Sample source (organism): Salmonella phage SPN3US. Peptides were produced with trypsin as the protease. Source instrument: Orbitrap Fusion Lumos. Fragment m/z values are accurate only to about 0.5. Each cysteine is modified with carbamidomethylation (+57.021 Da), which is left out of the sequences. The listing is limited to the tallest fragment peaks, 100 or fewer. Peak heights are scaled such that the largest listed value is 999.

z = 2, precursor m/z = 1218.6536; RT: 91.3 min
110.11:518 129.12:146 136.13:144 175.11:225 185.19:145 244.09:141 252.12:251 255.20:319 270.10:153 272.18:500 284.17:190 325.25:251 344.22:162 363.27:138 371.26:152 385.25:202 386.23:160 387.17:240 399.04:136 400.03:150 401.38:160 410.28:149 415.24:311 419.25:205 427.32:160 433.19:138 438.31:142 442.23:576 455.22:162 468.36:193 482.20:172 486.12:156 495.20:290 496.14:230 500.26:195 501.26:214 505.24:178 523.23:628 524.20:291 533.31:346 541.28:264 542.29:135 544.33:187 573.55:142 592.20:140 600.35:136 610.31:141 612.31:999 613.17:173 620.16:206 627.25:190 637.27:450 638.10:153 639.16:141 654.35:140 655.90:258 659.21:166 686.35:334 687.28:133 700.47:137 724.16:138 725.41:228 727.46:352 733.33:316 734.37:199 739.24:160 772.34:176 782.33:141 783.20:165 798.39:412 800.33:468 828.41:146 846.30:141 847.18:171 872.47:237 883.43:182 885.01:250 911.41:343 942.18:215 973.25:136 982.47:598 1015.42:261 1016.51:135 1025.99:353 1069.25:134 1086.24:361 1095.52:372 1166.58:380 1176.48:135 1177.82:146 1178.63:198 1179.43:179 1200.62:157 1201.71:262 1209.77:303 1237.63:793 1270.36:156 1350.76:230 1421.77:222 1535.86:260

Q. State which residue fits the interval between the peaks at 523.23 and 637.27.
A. The match is asparagine (N): gap 114.04, residue mass 114.04.

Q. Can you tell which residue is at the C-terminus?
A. The residue is arginine (R).

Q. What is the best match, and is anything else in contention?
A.
* LSGQHNYTNALAALALADAVGLPR	0.99

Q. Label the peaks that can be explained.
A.
110.11 → imm(H)
136.13 → imm(Y)
175.11 → y1
272.18 → y2
385.25 → y3
442.23 → y4
495.20 → a5
505.24 → b5-H2O
523.23 → b5
524.20 → b5 isotope
541.28 → y5
612.31 → y6
613.17 → y6 isotope
620.16 → b6-NH3
637.27 → b6
638.10 → b6 isotope
727.46 → y7
772.34 → a7
782.33 → b7-H2O
783.20 → b7-NH3
798.39 → y8
800.33 → b7
883.43 → b8-H2O
911.41 → y9
982.47 → y10
1015.42 → b9
1016.51 → b9 isotope
1025.99 → y20^2+
1095.52 → y11
1166.58 → y12
1209.77 → parent-H2O^2+
1237.63 → y13
1350.76 → y14
1421.77 → y15
1535.86 → y16

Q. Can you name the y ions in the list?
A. y1, y2, y3, y4, y5, y6, y7, y8, y9, y10, y11, y12, y13, y14, y15, y16 and y20.